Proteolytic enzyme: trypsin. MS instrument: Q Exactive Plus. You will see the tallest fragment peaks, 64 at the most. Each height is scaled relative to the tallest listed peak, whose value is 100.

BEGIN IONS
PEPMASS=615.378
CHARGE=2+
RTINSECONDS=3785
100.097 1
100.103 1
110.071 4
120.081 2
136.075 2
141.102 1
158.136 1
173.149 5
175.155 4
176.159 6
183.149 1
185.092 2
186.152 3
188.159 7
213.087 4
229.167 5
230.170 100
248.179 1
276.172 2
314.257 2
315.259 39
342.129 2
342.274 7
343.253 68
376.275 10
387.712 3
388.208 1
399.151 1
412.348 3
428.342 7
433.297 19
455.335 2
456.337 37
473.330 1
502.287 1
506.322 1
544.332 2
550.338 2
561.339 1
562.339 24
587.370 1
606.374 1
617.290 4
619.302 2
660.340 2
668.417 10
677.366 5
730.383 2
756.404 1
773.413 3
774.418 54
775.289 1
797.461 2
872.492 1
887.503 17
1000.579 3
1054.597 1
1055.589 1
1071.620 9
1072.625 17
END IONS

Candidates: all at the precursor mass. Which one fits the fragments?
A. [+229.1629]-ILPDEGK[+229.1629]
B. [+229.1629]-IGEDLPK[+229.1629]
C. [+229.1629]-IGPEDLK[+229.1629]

[+229.1629]-ILPDEGK[+229.1629], option A. The b and y ions that match come to 11 for A, 4 for B and 3 for C.

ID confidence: secure, 99%
Annotated peaks:
- int. PD-CO, 185.092
- int. PD, 213.087
- tag ion, 230.170
- a1, 315.259
- int. PDE, 342.129
- b1, 343.253
- y1, 376.275
- y5(2+), 387.712
- int. PDEG, 399.151
- a2, 428.342
- y2, 433.297
- b2, 456.337
- y3-H2O, 544.332
- y3, 562.339
- precursor-H2O(2+), 606.374
- y4-NH3, 660.340
- b4, 668.417
- y4, 677.366
- y5-H2O, 756.404
- y5, 774.418
- b5, 797.461
- y6, 887.503